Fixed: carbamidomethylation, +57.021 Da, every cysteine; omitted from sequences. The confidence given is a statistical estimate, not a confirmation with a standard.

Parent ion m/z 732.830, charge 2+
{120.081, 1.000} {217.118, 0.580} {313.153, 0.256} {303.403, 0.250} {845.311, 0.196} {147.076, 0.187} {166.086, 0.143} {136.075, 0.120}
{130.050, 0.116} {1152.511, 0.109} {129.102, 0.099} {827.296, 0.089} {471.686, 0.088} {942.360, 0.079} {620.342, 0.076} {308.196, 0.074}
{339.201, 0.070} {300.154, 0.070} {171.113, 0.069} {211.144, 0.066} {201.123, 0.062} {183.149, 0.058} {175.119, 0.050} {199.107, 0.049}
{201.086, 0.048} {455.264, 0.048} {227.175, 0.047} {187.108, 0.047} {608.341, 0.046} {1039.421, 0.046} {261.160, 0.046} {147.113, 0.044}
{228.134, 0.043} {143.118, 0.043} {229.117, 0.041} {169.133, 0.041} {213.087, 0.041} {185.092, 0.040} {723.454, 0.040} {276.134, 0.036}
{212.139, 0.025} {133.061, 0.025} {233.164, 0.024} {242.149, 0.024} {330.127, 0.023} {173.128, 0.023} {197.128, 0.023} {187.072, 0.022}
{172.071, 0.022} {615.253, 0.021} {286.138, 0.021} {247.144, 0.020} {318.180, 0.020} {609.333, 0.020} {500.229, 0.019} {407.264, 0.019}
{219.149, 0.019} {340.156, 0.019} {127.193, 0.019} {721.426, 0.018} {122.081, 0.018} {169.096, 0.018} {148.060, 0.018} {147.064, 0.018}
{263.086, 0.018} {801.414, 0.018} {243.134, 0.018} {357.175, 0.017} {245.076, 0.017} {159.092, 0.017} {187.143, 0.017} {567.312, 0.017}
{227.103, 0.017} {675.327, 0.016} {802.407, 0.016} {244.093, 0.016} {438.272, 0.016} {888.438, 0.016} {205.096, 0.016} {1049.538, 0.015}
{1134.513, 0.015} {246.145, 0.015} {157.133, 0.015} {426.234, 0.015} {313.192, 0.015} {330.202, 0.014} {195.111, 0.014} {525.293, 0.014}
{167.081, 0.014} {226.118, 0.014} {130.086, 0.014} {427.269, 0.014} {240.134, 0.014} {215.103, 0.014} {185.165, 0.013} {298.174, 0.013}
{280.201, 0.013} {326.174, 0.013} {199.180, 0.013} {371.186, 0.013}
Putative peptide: VAEEADDDPPLFF
Reliability: 99%
Chemical formula: C67H93N13O24
Matched intensity: 42%
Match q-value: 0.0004
Neutral mass: 1463.645 Da
Peak labels: imm(F) (120.081), y(2) (313.153), b(8) (845.311), y(1) (166.086), b(11) (1152.511), b(8)-H2O (827.296), b(9) (942.360), y(5) (620.342), PPL internal (308.196), b(3) (300.154), b(2) (171.113), PPLF internal (455.264), b(10) (1039.421), a(2) (143.118), AEE internal (330.127), b(6) (615.253), b(5) (500.229), b(11)-H2O (1134.513), y(3) (426.234)

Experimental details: Proteolysis was carried out with trypsin. Ion dissociation was performed by HCD.